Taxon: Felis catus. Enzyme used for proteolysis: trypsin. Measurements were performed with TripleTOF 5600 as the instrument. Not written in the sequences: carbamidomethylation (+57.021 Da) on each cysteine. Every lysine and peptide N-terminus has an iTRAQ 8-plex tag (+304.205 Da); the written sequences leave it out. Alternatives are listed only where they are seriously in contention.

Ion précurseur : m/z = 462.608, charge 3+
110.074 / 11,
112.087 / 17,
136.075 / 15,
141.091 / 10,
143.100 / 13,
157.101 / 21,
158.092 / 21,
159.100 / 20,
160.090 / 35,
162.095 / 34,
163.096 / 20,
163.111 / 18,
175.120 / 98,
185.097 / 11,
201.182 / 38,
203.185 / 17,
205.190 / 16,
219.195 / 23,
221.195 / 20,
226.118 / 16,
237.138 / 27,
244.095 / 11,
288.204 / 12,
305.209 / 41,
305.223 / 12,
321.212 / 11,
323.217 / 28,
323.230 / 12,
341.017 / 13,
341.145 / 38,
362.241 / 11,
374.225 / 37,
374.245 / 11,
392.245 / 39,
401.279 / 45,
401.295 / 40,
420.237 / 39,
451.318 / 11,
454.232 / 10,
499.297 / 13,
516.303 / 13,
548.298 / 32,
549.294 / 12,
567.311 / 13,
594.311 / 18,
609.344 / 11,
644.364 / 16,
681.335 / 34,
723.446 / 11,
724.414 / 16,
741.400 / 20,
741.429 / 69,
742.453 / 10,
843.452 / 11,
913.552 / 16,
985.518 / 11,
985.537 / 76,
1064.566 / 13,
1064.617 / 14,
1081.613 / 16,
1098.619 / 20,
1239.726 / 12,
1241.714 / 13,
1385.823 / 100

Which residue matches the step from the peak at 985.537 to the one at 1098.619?
Delta = 113.082; match: leucine or isoleucine (L/I) (residue mass 113.084).

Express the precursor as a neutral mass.
1384.802 Da, i.e. (m/z − 1.00728) × 3.

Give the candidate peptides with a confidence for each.
1. SPRPQDLIR (99%)

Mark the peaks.
1385.823 → precursor
175.120 → y1
985.537 → b6
741.429 → y6
401.279 → y3
392.245 → b1
341.145 → internal PQD
158.092 → y1-NH3
1098.619 → b7
112.087 → imm R-NH3
644.364 → y5
1081.613 → b7-NH3
567.311 → internal PQDLI
499.297 → y4-NH3
288.204 → y2
742.453 → b4
454.232 → internal PQDL

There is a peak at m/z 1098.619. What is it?
The ion at m/z 1098.619 is b7, corresponding to the first 7 residues (SPRPQDL), charge 1+.

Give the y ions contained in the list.
y1, y2, y3, y5 and y6.

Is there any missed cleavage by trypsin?
None present.